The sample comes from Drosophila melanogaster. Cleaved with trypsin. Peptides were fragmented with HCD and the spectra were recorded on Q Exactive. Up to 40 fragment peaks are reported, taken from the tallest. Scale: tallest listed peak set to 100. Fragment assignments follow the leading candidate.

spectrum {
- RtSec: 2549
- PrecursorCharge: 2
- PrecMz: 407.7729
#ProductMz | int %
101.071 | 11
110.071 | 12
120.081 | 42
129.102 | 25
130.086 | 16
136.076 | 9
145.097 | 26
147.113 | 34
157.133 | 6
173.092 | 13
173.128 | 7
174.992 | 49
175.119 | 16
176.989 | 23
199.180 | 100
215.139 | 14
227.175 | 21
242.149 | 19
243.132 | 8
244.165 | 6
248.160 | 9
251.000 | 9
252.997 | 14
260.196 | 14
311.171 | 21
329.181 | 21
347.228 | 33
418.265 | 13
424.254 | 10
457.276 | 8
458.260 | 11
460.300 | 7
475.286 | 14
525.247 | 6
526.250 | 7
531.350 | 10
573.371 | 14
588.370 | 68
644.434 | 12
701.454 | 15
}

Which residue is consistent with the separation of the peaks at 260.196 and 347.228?
The gap comes to 87.032. The residue that fits is serine (S), residue mass 87.032.

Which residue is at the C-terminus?
It is lysine (K).

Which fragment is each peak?
147.113: y1 +K
260.196: y2 +I
347.228: y3 +S
475.286: y4 +Q
588.370: y5 +I
701.454: y6 +I
227.175: b2 +LI
129.102: y1-H2O
130.086: y1-NH3
457.276: y4-H2O
458.260: y4-NH3
199.180: a2
242.149: int. IQ
311.171: int. IQS-H2O
329.181: int. IQS
101.071: Imm-Q

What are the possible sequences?
LIIQSIK - secure

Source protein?
AP-2 complex subunit alpha (AP-2alpha, P91926), residues 110 to 116; it is shared, with other genes numbering 1.

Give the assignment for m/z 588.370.
The peak at m/z 588.370 is the ion y5, which here means the last 5 residues (IQSIK), charge 1+.